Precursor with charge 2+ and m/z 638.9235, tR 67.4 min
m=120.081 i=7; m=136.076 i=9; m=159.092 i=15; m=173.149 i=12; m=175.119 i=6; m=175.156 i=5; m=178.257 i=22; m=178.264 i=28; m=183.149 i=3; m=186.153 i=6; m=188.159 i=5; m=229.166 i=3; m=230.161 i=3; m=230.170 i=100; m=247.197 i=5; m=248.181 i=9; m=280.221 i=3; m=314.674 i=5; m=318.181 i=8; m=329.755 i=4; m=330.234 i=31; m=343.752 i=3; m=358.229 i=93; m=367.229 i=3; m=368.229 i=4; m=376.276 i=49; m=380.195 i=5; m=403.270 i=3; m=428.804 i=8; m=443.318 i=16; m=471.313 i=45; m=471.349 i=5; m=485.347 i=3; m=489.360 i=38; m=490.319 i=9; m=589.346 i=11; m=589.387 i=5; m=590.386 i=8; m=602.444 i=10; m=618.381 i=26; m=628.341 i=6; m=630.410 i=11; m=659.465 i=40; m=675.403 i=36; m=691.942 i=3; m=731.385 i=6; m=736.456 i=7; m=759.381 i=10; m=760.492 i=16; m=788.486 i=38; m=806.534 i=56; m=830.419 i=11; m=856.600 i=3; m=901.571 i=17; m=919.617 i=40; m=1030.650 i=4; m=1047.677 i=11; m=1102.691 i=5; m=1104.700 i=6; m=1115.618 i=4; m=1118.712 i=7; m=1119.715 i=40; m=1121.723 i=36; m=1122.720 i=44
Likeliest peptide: [TMT6plex]-QIFGILK[TMT6plex] (0.99)
PTMs: a TMT 6/10/11-plex tag on the N-terminus and a TMT 6/10/11-plex tag on K7
Explained intensity: 63%
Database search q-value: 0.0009
Residues whose order the peaks leave open: none
Fragment annotation:
230.17 → intact tag
358.23 → b1
806.53 → y5
376.28 → y1
471.31 → b2
659.47 → y4
919.62 → y6
788.49 → b5
489.36 → y2
675.40 → b4
330.23 → y4++
618.38 → b3
901.57 → b6
443.32 → a2
760.49 → a5
630.41 → p-NH3++
602.44 → y3
318.18 → internal-IFG
590.39 → a3
120.08 → imm F
471.35 → y2-H2O

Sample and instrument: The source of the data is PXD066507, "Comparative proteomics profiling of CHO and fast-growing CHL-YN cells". Species: Cricetulus griseus. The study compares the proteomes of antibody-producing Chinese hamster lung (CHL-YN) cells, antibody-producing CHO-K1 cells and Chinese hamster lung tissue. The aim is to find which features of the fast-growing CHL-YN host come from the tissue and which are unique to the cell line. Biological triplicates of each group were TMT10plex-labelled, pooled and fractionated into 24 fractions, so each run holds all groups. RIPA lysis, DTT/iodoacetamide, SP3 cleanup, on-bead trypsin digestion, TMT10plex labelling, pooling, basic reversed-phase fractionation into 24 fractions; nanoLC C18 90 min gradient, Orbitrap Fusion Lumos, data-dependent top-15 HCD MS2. Recorded for this sample: tmt channels: CHO-K1-IgG cells, CHL-YN-IgG cells, lung tissue (triplicates); fraction: 23. The peptides result from digestion with trypsin. Peptides were fragmented with HCD and the spectra were recorded on Orbitrap Fusion Lumos.